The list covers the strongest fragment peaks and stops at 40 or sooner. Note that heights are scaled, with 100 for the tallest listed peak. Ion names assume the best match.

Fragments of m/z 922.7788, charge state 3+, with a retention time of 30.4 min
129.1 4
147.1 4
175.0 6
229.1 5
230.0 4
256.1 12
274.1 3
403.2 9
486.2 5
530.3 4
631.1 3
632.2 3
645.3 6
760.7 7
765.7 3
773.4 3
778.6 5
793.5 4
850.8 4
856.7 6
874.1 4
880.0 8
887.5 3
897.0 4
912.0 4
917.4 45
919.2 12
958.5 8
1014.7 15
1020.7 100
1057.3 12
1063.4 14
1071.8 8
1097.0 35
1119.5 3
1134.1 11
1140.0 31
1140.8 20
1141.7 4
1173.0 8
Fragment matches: y1 +R at 175.0 | y4 +SMH at 530.3 | y5 +D at 645.3 | y6 +K at 773.4 | y7 +N at 887.5 | y8 +A at 958.5 | y19²⁺ at 1140.0 | y19³⁺ at 760.7 | y23³⁺ at 880.0 | y18-NH3²⁺ at 1063.4 | a3 at 274.1 | y18²⁺ or y9 at 1071.8
Best match: EATSVHDLNDKLENEIANKDSMHR
Conf.: 0.90
PTMs: none
Calculated monoisotopic mass: 2765.3039 Da
Share of listed intensity explained: 23%
Bond coverage: 8 of 23
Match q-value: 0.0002

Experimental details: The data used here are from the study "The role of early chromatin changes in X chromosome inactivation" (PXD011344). Derived from Mus musculus. Sample details: strain: TX1072 female embryonic stem cell line or derived clone; material: embryonic stem cell nuclear extract; extract: anti-FLAG immunoprecipitation, on-bead digest. The proteins were cleaved with trypsin. Measured on Orbitrap Fusion (HCD). Fragment m/z values are accurate only to about 0.5.